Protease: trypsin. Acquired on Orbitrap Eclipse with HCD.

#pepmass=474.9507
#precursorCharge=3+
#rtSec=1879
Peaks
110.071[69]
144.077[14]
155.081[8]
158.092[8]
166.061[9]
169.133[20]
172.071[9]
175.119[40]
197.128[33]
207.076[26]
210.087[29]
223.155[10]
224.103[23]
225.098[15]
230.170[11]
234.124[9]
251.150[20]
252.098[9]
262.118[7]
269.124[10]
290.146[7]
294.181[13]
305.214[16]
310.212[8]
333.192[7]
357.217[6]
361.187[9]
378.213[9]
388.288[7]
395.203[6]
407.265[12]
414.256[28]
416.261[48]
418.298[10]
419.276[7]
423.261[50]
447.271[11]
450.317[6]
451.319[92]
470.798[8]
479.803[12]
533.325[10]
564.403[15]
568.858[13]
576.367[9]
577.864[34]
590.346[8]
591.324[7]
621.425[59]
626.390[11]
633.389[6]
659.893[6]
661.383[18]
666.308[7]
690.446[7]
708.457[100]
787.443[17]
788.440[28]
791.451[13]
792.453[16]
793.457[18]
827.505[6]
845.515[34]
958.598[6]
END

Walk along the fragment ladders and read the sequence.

Since the precursor at m/z 474.9507 has charge 3+, its neutral mass is 1421.830 Da.

y ladder, read from the C-terminal end, beginning with water plus a proton (19.018):
y1 451.319: +432.301 = K(+304.21)
y2 564.403: +113.084 = L/I
y3 621.425: +57.022 = G
y4 708.457: +87.032 = S
y5 845.515: +137.058 = H
y6 958.598: +113.083 = L/I
What is left from the last y ion to MH+: 464.24 = a gap that this step does not resolve

b ladder (N-terminus first), start = proton (1.007):
b2 172.071: +171.064 = a gap that may be G + N (this step gives no order)
b3 269.124: +97.053 = P

Between the cleavages of b 269.124 and y 958.598, by the precursor mass: 196.12 = a gap that may be P + V (this step gives no order)

So far the sequence reads <gap 171.064>P<gap 196.12>LHSGLK[TMTpro], with masses in place of the unread parts. Read L as L or I.

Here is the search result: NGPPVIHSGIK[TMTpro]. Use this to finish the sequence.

NG weighs 171.064, for the gap of 171.064.
PV weighs 196.121, for the gap of 196.12.
Its calculated mass is 1421.832 Da, and the precursor gives 1421.830.

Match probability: 0.99
Matched peaks:
  110.07 immonium H
  144.08 a2
  155.08 internal GP
  169.13 internal PV-CO
  172.07 b2
  197.13 internal PV
  223.16 internal IH-CO
  225.10 internal HS
  251.15 internal IH
  252.10 b3-NH3
  269.12 b3
  294.18 internal PPV
  305.21 tag ion
  310.21 internal PVI
  395.20 internal IHSG
  407.27 internal PPVI
  414.26 y5-H2O(2+)
  423.26 y5(2+)
  447.27 internal PVIH
  451.32 y1
  470.80 y6-H2O(2+)
  479.80 y6(2+)
  564.40 y2
  568.86 y8-H2O(2+)
  577.86 y8(2+)
  591.32 internal PVIHSG
  621.43 y3
  626.39 y9(2+)
  690.45 y4-H2O
  708.46 y4
  827.51 y5-H2O
  845.52 y5
  958.60 y6